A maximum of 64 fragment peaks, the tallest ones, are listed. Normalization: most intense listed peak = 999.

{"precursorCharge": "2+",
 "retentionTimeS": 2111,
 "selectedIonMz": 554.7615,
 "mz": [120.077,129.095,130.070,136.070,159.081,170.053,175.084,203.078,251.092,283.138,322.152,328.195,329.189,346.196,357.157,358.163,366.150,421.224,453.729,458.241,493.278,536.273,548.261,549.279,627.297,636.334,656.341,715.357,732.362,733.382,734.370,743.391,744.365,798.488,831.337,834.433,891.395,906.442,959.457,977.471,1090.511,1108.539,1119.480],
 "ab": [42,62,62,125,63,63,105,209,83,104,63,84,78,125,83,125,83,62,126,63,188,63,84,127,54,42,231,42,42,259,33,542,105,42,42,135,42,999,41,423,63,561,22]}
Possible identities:
1. MAYSYFQAK: very high
Mods: none; Chemical formula: C52H73N11O14S; Precursor mass error: +2.3 ppm; Explained intensity: 55%; Bond coverage: 7 of 8; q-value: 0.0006; Neutral mass: 1107.508 Da
Matched peaks: 175.084 (a2), 203.078 (b2), 328.195 (y3-H2O), 329.189 (y3-NH3), 346.196 (y3), 366.150 (b3), 453.729 (y7++), 493.278 (y4), 656.341 (y5), 743.391 (y6), 891.395 (b7), 906.442 (y7), 959.457 (y8-H2O), 977.471 (y8)

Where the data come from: Protein digestion was performed with trypsin.